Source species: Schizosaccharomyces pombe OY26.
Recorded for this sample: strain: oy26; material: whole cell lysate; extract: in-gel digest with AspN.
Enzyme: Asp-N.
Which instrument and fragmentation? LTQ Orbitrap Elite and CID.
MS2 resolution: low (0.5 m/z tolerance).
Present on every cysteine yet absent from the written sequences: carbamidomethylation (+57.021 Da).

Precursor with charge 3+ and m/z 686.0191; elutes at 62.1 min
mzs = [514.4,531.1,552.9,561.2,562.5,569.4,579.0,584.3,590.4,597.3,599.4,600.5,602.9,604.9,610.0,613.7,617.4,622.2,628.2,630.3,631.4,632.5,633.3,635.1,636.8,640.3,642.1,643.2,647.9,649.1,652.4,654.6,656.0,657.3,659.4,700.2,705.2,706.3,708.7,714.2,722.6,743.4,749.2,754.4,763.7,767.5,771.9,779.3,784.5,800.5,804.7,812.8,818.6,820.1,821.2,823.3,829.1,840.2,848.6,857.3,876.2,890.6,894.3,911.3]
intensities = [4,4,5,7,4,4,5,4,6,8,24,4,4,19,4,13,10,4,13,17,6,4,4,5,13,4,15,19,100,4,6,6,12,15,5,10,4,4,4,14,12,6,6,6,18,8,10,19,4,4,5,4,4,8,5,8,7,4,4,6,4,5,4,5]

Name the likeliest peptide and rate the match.
DNNRIARACGANIVNRLE
Confidence: 0.99

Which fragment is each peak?
y5 630.3
y6 743.4
y13²⁺ 722.6
y14²⁺ 779.3
y17³⁺ 647.9
b12²⁺ 657.3
b14²⁺ 763.7
b7-NH3 823.3
y5 iso1 631.4